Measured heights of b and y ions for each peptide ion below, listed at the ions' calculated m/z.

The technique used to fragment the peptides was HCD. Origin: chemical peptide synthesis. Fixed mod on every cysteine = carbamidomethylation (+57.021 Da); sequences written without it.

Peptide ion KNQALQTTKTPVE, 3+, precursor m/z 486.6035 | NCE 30
148.060:999 <y1>
221.624:22 <b4^2>
243.145:66 <b2>
247.129:40 <y2>
278.166:66 <b5^2>
337.690:7 <y6^2>
342.195:33 <b6^2>
344.182:185 <y3>
371.204:110 <b3>
388.213:26 <y7^2>
392.719:31 <b7^2>
442.241:562 <b4>
443.243:217 <b8^2>
445.229:83 <y4>
452.243:11 <y8^2>
507.291:28 <b9^2>
544.303:12 <y10^2>
555.325:453 <b5>
557.814:361 <b10^2>
573.324:92 <y5>
606.341:101 <b11^2>
655.875:145 <b12^2>
674.372:134 <y6>
683.383:98 <b6>
775.420:225 <y7>
784.431:23 <b7>
885.479:51 <b8>
903.478:34 <y8>
1013.574:17 <b9>
1114.621:11 <b10>

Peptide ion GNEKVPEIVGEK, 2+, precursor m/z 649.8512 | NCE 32
147.113:78 <y1>
172.072:150 <b2>
276.155:19 <y2>
301.114:118 <b3>
333.177:187 <y3>
386.216:15 <y7^2>
429.209:63 <b4>
432.245:141 <y4>
434.232:11 <b8^2>
435.750:6 <y8^2>
499.798:27 <y9^2>
528.278:364 <b5>
545.329:84 <y5>
564.319:12 <y10^2>
621.340:12 <y11^2>
625.330:52 <b6>
674.372:22 <y6>
754.373:35 <b7>
771.425:999 <y7>
867.457:56 <b8>
870.493:323 <y8>
966.525:17 <b9>
998.588:93 <y9>
1023.547:9 <b10>
1127.631:34 <y10>
1152.589:12 <b11>

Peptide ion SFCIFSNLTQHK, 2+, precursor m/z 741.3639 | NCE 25
147.113:117 <y1>
235.108:219 <b2>
284.172:117 <y2>
395.138:650 <b3>
508.222:91 <b4>
513.278:242 <y4>
624.314:999 <y10^2>
697.848:77 <y11^2>
740.405:101 <y6>
827.437:507 <y7>
974.505:994 <y8>
1087.589:432 <y9>
1247.620:96 <y10>